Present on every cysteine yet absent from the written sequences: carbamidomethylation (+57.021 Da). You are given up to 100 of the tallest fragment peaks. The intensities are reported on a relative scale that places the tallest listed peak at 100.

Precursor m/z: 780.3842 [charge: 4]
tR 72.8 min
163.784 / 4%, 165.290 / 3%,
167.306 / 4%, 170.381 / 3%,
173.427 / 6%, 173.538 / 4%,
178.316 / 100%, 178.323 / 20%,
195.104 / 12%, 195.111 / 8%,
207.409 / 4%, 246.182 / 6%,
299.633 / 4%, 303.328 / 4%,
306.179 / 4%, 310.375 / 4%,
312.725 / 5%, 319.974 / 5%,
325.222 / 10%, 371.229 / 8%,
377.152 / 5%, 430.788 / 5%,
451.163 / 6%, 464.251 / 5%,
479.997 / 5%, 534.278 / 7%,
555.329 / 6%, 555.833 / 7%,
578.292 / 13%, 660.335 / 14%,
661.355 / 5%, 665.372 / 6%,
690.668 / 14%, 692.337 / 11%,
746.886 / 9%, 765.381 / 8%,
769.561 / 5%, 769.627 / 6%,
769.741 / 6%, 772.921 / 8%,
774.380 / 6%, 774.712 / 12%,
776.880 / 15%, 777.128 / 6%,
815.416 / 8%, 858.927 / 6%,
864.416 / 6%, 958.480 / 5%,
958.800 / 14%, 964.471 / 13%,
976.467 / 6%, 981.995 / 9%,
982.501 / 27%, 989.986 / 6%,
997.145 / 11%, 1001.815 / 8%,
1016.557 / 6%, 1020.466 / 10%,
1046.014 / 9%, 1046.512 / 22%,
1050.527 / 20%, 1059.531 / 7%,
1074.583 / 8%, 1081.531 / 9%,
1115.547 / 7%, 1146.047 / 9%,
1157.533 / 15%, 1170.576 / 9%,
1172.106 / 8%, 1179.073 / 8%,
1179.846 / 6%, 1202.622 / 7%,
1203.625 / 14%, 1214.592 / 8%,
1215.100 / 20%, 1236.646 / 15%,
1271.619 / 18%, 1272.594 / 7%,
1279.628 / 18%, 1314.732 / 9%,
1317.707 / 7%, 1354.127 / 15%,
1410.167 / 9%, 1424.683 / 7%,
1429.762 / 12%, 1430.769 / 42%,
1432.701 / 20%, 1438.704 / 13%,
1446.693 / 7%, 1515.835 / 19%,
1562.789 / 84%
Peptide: VEAFNNAQEHFVSHVHVGAAEDHYLAVK (99%)
Mods: none | Precursor mass error: +0.6 ppm | Share of listed intensity explained: 28% | Precursor neutral mass: 3117.508 Da | Order taken from the database: Q8-E9, F11-V12, V15-V17, G18-A19, D22-A26
Annotation:
  246.182 y2+
  464.251 c4+
  578.292 c5+
  660.335 y18+++
  692.337 c6+
  746.886 z14++
  815.416 z15++
  858.927 z16++
  958.480 z8+
  958.800 z26+++
  964.471 b17-H2O++
  981.995 c17++
  997.145 c27+++
  1001.815 z27+++
  1020.466 c9+
  1046.014 c19++
  1050.527 z19++
  1081.531 c20++
  1146.047 c21++
  1157.533 c10+
  1179.073 z21++
  1214.592 z22++
  1215.100 z22++ M+1
  1271.619 z23++
  1279.628 y23++
  1410.167 y25++

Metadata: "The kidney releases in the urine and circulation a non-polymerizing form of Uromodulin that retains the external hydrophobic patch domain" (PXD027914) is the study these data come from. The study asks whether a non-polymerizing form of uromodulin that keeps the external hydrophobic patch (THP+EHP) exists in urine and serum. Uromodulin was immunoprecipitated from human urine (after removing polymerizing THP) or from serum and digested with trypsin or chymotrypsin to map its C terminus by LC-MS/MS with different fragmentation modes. Conditions of this sample: organism: Homo sapiens; method: Orbitrap Fusion Lumos, trypsin digest, EThcD. Proteins were digested with trypsin. Acquired with EThcD fragmentation.